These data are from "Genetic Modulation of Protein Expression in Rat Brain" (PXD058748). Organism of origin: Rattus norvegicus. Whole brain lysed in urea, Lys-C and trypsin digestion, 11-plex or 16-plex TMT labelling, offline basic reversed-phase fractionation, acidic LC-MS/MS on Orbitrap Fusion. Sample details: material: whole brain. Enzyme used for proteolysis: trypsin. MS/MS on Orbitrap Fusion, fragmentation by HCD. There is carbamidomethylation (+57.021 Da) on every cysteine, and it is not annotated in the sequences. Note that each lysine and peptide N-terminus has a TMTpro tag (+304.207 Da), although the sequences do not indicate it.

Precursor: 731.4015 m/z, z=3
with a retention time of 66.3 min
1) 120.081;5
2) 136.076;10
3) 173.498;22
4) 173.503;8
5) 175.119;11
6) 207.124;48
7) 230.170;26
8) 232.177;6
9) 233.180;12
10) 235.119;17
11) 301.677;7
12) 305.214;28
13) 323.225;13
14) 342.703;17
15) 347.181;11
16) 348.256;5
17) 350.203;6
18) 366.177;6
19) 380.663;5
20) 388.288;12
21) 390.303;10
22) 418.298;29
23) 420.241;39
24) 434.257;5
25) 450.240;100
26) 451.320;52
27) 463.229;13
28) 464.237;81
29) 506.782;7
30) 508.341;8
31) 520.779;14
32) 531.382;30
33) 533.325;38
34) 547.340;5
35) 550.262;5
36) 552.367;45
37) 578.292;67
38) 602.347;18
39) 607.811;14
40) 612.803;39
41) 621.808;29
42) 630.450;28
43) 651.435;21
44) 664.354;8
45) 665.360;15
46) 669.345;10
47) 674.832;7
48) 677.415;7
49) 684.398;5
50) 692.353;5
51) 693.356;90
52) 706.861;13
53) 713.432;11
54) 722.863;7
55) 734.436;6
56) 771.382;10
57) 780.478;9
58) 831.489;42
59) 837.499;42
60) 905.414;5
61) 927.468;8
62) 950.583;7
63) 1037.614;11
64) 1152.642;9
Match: DICPHLDSIGEVTK
Posterior probability: 99%
Mods: only the fixed ones; Molecular formula: C83[13C]14H160N20[15N]4O30S; Calculated monoisotopic mass: 2191.1804 Da; Backbone bonds with an ion: 12 of 13; Species: Rattus norvegicus; Observed mass: 2191.183 Da; Stretches of unproven order: P4-H5
Annotation: 451.320 [y1]; 552.367 [y2]; 651.435 [y3]; 780.478 [y4]; 837.499 [y5]; 950.583 [y6]; 1037.614 [y7]; 1152.642 [y8]; 420.241 [b1]; 533.325 [b2]; 693.356 [b3]; 927.468 [b5]; 464.237 [b5++]; 520.779 [b6++]; 578.292 [b7++]; 621.808 [b8++]; 706.861 [b10++]; 771.382 [b11++]; 612.803 [b8-H2O++]; 669.345 [b9-H2O++]; 665.360 [a3]; 207.124 [int. PH-CO]; 235.119 [int. PH]; 366.177 [int. HLD]; 463.229 [int. PHLD]; 550.262 [int. PHLDS]; 305.214 [intact tag]